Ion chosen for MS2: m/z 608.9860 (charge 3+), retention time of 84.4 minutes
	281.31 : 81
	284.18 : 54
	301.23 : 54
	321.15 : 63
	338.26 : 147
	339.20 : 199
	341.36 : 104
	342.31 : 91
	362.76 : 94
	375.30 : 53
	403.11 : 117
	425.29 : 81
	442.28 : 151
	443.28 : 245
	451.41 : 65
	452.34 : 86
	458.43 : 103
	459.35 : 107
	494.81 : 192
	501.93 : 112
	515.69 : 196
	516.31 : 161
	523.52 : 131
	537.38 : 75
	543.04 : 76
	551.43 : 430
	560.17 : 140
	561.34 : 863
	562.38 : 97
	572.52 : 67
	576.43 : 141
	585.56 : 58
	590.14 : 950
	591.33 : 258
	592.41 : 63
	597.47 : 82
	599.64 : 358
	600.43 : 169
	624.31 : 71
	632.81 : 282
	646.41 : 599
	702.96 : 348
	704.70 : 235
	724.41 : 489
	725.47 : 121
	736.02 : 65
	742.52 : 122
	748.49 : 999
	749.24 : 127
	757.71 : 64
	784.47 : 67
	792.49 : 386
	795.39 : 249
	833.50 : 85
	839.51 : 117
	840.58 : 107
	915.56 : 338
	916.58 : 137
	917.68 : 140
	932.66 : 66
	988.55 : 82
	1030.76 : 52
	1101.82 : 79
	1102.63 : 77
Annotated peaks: 561.34 [y4], 281.31 [y4^2], 724.41 [y5], 362.76 [y5^2], 795.39 [y6], 736.02 [y12^2], 792.49 [y13^2], 917.68 [b8], 459.35 [b8^2], 1030.76 [b9], 1101.82 [b10], 551.43 [b10^2], 632.81 [b11^2], 338.26 [b3-NH3], 576.43 [b5-NH3], 562.38 [y4+i], 725.47 [y5+i]
What it could be:
#1 IQITHLPNLAYPC[Carbamidomethyl]ER (confidence 99%)
Mods: carbamidomethylation on C13
Molecular formula: C81H129N23O23S
Monoisotopic mass: 1823.9352 Da
Precursor error: +0.5 ppm
Bonds covered: 6 of 14
Protein's organism: Bacillus subtilis
Measured neutral mass: 1823.936 Da

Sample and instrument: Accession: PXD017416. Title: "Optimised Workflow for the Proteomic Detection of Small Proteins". The analysed material came from Bacillus subtilis subsp. subtilis str. 168. Sample conditions: strain: 168 trp+; material: cells; extract: trypsin digest; method: LTQ Orbitrap Elite, CID. Cleaved with trypsin. Fragmentation method: CID. MS2 resolution: low (0.5 m/z tolerance).